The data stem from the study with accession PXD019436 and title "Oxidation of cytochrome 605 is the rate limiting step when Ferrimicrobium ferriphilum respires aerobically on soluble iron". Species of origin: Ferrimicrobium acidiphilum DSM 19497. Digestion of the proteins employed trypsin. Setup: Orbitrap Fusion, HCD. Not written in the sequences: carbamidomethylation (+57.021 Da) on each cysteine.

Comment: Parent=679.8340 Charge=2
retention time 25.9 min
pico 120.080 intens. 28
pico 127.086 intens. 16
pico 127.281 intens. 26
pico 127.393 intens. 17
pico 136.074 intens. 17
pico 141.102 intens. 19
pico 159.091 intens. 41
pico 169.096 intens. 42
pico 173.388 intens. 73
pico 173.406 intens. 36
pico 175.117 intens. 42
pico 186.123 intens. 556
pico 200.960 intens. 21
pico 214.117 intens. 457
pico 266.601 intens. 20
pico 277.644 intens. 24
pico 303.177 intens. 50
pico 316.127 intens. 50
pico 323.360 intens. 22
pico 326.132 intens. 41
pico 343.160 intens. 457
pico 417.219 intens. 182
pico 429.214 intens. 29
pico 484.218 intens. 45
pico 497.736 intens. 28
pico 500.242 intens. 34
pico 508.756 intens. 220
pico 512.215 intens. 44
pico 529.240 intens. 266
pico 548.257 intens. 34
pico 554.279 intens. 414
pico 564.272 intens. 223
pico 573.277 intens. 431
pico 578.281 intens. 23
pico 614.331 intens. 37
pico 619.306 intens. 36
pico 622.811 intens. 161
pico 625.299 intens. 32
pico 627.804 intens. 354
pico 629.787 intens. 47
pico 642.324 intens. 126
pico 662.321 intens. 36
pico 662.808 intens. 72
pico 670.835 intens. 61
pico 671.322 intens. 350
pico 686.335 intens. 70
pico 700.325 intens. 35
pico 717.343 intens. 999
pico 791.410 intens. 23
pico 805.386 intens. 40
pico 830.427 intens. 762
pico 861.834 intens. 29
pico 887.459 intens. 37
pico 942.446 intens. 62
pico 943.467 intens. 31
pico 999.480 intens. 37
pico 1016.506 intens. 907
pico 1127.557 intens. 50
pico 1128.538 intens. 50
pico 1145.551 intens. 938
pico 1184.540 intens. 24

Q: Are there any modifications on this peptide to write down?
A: No reportable modification.

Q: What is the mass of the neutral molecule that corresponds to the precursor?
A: Taking the proton mass 1.00728 off the m/z and then multiplying by 2 gives 1357.653 Da.

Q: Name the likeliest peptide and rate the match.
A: NVEWLYHNGAR, 99%

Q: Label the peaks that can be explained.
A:
imm Y 136.074
imm W 159.091
y1 175.117
a2 186.123
b2 214.117
y5^2 277.644
y3 303.177
internal EW 316.127
b3-NH3 326.132
b3 343.160
y4 417.219
internal EWL 429.214
y8-NH3^2 500.242
y8^2 508.756
b4-NH3 512.215
b4 529.240
b9-H2O^2 548.257
y5 554.279
y9-H2O^2 564.272
y9^2 573.277
a5 614.331
y10^2 622.811
b5-NH3 625.299
b5 642.324
parent-NH3^2 671.322
y6 717.343
b6 805.386
y7 830.427
b7 942.446
y8-NH3 999.480
y8 1016.506
y9 1145.551
b10 1184.540

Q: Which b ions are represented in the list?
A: b2, b3, b4, b5, b6, b7 and b10.

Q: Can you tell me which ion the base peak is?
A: The m/z 717.343 peak is y6, meaning the last 6 residues (YHNGAR), charge 1+.